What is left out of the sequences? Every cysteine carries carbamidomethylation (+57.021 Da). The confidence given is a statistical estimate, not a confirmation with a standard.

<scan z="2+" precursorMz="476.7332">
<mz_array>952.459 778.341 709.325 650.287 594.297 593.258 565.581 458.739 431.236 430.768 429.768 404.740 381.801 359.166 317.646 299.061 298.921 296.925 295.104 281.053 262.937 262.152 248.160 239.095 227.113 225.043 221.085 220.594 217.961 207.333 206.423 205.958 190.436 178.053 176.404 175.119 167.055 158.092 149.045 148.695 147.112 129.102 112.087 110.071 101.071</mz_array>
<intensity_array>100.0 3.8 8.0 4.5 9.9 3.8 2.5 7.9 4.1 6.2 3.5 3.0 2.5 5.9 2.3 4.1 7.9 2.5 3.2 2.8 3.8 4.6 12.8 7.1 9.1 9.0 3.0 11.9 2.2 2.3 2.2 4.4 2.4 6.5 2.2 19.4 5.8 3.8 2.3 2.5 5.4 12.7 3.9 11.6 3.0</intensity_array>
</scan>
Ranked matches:
1. SRDYAGQR: firm
Modified residues: none | Calculated mass: 951.4522 Da | Error: -0.4 ppm | Share of listed intensity explained: 51% | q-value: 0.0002 | Order not shown by the fragments: S1-R2, A5-G6
Interpreted peaks:
952.459 → p
175.119 → y1
594.297 → y5
227.113 → b2-NH3
709.325 → y6
359.166 → b3
650.287 → b6
431.236 → y4
112.087 → imm(R-NH3)
778.341 → b7
158.092 → y1-NH3
101.071 → imm(Q)

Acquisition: The proteins had been digested by trypsin. The spectra were recorded on Orbitrap Fusion. The peak lists were processed by MaxQuant, which moves fragments of known charge to their 1+ m/z.